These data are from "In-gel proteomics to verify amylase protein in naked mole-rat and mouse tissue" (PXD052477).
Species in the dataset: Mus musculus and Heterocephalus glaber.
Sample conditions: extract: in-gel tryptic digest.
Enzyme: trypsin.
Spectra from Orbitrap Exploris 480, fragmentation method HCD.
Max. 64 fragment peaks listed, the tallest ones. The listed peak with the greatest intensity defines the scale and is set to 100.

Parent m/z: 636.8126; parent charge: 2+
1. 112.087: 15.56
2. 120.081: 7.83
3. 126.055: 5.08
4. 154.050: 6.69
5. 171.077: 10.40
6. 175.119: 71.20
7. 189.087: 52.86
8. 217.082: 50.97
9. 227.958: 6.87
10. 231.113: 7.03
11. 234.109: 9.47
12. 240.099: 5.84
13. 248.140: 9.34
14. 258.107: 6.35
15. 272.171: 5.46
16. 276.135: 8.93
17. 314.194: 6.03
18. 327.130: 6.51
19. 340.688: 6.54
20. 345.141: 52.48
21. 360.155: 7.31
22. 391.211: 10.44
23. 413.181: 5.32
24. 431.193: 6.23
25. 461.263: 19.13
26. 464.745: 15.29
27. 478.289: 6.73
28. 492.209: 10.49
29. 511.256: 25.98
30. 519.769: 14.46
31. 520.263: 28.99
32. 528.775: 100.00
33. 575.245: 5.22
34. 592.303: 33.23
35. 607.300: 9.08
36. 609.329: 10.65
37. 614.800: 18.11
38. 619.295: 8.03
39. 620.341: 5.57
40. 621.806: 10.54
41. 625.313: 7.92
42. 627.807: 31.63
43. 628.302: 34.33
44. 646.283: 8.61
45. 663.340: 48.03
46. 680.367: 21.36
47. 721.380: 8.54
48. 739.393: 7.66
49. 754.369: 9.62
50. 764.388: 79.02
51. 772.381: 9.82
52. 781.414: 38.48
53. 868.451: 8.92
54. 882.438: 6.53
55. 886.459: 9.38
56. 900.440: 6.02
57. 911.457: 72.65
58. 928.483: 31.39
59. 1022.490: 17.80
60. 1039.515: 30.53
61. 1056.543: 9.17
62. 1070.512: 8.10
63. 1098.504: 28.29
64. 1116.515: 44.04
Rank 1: SEQFTAMFRR
Match confidence: 0.99
Modifications: none
Formula: C55H85N17O16S
Explained intensity: 78%
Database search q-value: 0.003
Measured neutral mass: 1271.611 Da
Order taken from the database: S1-E2, F8-R9
Marked peaks:
175.119 y1
478.289 y3
609.329 y4
680.367 y5
340.688 y5^2
781.414 y6
391.211 y6^2
928.483 y7
464.745 y7^2
1056.543 y8
528.775 y8^2
217.082 b2
345.141 b3
492.209 b4
1098.504 b9
314.194 y2-17
461.263 y3-17
592.303 y4-17
663.340 y5-17
764.388 y6-17
911.457 y7-17
1039.515 y8-17
519.769 y8-18^2
520.263 y8-17^2
327.130 b3-18
575.245 b5-18
646.283 b6-18
189.087 a2
1070.512 a9
627.807 precursor-18^2
628.302 precursor-17^2
240.099 internal-EQ-18
248.140 internal-QF-28
258.107 internal-EQ
276.135 internal-QF
112.087 Imm-R-17
120.081 Imm-F